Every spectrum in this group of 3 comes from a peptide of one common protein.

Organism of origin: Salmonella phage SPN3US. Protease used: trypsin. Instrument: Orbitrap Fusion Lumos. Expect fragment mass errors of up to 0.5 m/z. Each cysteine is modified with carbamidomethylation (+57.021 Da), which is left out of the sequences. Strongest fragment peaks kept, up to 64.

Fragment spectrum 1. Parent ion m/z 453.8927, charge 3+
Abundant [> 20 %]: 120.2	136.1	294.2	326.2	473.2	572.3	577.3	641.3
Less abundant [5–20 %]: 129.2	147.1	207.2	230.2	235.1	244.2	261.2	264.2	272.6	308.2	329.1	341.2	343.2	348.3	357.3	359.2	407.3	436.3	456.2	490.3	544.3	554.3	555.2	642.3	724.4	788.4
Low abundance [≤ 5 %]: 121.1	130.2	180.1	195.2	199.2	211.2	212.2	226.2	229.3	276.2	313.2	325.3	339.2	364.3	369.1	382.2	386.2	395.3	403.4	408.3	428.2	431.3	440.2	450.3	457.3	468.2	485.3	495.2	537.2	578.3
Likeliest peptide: DKDNVFSFIM[+15.9949]K, firm
Peak labels: 120.2 imm F, 129.2 y1-H2O, 147.1 y1, 244.2 b2, 276.2 y2-H2O, 294.2 y2, 359.2 b3, 407.3 y3, 408.3 y3 isotope, 456.2 b4-NH3, 457.3 b4-NH3 isotope, 473.2 b4, 554.3 y4, 555.2 b5-NH3, 572.3 b5, 641.3 y5, 642.3 y5 isotope

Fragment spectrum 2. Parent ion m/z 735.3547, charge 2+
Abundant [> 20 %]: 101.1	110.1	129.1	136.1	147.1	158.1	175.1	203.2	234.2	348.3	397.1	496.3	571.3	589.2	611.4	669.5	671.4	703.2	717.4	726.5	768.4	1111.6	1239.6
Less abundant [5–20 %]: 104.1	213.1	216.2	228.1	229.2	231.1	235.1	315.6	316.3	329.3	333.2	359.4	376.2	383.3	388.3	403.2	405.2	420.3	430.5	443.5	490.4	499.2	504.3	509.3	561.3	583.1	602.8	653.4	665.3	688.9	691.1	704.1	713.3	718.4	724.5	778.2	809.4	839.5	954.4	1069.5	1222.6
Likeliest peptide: MVQGNTDLDVYSK, firm
Peak labels: 129.1 y1-H2O, 136.1 imm Y, 147.1 y1, 203.2 a2, 213.1 b2-H2O, 216.2 y2-H2O, 231.1 b2, 234.2 y2, 388.3 a4, 397.1 y3, 420.3 y7^2, 496.3 y4, 611.4 y5, 724.5 y6, 726.5 precursor-H2O^2, 839.5 y7, 1111.6 y10, 1222.6 y11-NH3, 1239.6 y11

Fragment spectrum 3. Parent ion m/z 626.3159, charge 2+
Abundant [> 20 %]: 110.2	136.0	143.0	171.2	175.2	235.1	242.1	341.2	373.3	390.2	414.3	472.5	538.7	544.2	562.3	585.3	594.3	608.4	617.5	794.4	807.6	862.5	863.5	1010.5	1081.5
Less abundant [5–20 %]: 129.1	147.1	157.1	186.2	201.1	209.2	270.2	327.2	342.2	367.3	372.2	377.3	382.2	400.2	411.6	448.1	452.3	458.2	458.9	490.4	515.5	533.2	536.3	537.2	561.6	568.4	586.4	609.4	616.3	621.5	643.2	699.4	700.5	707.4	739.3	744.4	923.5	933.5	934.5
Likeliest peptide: AVASESIGFQDK, firm
Peak labels: 129.1 y1-H2O, 143.0 a2, 147.1 y1, 171.2 b2, 242.1 b3, 372.2 y3-H2O, 390.2 y3, 458.2 b5, 537.2 y4, 594.3 y5, 617.5 precursor-H2O^2, 707.4 y6, 794.4 y7, 862.5 b9, 923.5 y8, 1010.5 y9, 1081.5 y10

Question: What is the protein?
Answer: Putative virion structural protein 1 (SPN3US_0045, G5DED8).

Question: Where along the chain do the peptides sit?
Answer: AVASESIGFQDK (16-27), MVQGNTDLDVYSK (105-117), DKDNVFSFIMK (400-410).

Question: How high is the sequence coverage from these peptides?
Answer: 36 of the 450 residues, or 8%.